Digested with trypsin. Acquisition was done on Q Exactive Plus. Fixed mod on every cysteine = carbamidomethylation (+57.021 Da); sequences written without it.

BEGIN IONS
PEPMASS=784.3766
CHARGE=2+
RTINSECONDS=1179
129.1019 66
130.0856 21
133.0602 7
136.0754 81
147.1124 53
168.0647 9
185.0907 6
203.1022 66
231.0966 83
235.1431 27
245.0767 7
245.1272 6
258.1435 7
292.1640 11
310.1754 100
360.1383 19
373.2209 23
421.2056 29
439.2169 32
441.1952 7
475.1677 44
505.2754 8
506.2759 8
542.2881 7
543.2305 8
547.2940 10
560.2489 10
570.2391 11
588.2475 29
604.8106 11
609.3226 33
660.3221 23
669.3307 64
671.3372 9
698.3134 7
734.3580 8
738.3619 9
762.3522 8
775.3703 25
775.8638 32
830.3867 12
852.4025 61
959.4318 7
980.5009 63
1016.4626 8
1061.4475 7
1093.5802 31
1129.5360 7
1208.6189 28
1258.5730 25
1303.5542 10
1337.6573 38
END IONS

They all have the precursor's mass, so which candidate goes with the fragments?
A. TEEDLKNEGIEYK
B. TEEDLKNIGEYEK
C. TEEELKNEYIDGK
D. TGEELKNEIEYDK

TEEDLKNEGIEYK, candidate A. The matched b and y ions number 22 for A, 17 for B, 7 for C and 1 for D.

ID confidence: 99%
Peak assignments: 147.1124 y1, 310.1754 y2, 439.2169 y3, 609.3226 y5, 738.3619 y6, 852.4025 y7, 980.5009 y8, 1093.5802 y9, 547.2940 y9^2, 1208.6189 y10, 604.8106 y10^2, 1337.6573 y11, 669.3307 y11^2, 231.0966 b2, 360.1383 b3, 475.1677 b4, 588.2475 b5, 830.3867 b7, 959.4318 b8, 1016.4626 b9, 1129.5360 b10, 1258.5730 b11, 129.1019 y1-18, 130.0856 y1-17, 292.1640 y2-18, 421.2056 y3-18, 660.3221 y11-18^2, 570.2391 b5-18, 203.1022 a2, 775.3703 p-18^2, 775.8638 p-17^2, 245.0767 internal ED, 136.0754 immonium Y